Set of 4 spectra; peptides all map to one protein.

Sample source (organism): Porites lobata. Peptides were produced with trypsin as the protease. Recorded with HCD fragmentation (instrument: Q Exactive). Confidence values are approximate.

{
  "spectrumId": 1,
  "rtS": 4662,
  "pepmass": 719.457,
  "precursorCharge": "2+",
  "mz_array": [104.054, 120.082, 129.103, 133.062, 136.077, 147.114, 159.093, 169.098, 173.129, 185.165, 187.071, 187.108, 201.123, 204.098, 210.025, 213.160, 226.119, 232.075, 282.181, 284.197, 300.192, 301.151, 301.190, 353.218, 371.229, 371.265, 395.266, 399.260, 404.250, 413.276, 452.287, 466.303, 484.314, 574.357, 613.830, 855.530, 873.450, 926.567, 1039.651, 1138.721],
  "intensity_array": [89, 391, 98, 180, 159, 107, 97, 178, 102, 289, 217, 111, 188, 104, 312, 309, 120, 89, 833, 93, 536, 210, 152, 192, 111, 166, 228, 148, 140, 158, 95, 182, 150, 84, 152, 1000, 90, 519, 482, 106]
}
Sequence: VSLVLAPALAVSGIK, firm
What each peak is: 147.114: y1 | 404.250: y4 | 574.357: y6 | 855.530: y9 | 926.567: y10 | 1039.651: y11 | 1138.721: y12 | 187.108: b2 | 300.192: b3 | 399.260: b4 | 129.103: y1-H2O | 371.229: y8-NH3++ | 169.098: b2-H2O | 282.181: b3-H2O | 371.265: a4 | 173.129: internal SL-CO | 185.165: internal LV-CO | 201.123: internal SL | 213.160: internal LV | 284.197: internal VLA | 353.218: internal LAPA | 413.276: internal SLVL | 452.287: internal PALAV

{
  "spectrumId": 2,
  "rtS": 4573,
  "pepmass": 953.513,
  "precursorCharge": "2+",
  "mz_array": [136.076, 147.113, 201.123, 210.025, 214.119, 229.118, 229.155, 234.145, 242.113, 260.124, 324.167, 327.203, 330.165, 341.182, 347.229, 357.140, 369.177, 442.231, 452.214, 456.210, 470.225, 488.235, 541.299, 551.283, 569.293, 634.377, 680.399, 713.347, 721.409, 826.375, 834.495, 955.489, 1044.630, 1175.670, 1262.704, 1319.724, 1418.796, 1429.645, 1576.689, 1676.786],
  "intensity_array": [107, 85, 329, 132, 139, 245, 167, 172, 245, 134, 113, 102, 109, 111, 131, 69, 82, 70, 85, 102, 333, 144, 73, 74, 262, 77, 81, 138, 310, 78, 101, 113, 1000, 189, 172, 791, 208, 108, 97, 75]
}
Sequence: DITGTVGSMPLISSSIISK, firm
What each peak is: 147.113: y1 | 234.145: y2 | 347.229: y3 | 634.377: y6 | 721.409: y7 | 834.495: y8 | 1044.630: y10 | 1175.670: y11 | 1262.704: y12 | 1319.724: y13 | 1418.796: y14 | 229.118: b2 | 330.165: b3 | 488.235: b5 | 369.177: b4-H2O | 470.225: b5-H2O | 569.293: b6-H2O | 713.347: b8-H2O | 201.123: a2 | 242.113: internal TGT-H2O | 260.124: internal TGT

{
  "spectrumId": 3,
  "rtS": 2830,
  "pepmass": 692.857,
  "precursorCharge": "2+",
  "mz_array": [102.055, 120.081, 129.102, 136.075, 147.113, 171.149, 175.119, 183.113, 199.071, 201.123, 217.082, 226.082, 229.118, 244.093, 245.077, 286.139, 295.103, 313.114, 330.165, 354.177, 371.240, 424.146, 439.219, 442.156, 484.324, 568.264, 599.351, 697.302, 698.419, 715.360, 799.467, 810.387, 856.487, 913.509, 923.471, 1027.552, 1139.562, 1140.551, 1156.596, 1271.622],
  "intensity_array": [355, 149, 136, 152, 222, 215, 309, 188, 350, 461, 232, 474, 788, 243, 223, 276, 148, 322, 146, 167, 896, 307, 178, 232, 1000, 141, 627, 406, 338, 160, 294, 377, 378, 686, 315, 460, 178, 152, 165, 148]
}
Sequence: IDENGGTVDLPVR, firm
What each peak is: 175.119: y1 | 371.240: y3 | 484.324: y4 | 599.351: y5 | 698.419: y6 | 799.467: y7 | 856.487: y8 | 913.509: y9 | 1027.552: y10 | 1156.596: y11 | 1271.622: y12 | 229.118: b2 | 1139.562: y11-NH3 | 201.123: a2 | 330.165: a3 | 217.082: internal DE-CO | 226.082: internal EN-H2O | 244.093: internal EN | 245.077: internal DE | 102.055: imm E

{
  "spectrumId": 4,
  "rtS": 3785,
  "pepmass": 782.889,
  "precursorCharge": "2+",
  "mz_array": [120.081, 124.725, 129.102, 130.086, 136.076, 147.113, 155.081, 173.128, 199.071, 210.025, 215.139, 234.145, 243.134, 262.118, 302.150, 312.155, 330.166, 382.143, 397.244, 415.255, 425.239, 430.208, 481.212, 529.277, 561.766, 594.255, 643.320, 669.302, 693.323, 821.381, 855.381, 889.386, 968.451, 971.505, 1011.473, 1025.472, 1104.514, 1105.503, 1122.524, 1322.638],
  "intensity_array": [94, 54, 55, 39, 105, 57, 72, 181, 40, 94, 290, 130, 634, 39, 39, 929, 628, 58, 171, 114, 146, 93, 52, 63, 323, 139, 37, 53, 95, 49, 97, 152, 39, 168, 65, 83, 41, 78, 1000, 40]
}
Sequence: LESIPGFQVNMDSK, firm
What each peak is: 147.113: y1 | 234.145: y2 | 594.255: y5 | 693.323: y6 | 821.381: y7 | 968.451: y8 | 1025.472: y9 | 1122.524: y10 | 561.766: y10++ | 1322.638: y12 | 243.134: b2 | 330.166: b3 | 129.102: y1-H2O | 130.086: y1-NH3 | 1104.514: y10-H2O | 1105.503: y10-NH3 | 312.155: b3-H2O | 425.239: b4-H2O | 215.139: a2 | 155.081: internal PG | 302.150: internal PGF | 430.208: internal PGFQ | 529.277: internal PGFQV | 643.320: internal PGFQVN | 120.081: imm F

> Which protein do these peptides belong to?
Thymidine phosphorylase (PLOB_00002788, A0ABN8N7H6).

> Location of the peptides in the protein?
VSLVLAPALAVSGIK (96-110), LESIPGFQVNMDSK (129-142), DITGTVGSMPLISSSIISK (174-192), IDENGGTVDLPVR (430-442).

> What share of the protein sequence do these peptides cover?
13% of the sequence (61 out of 461 residues).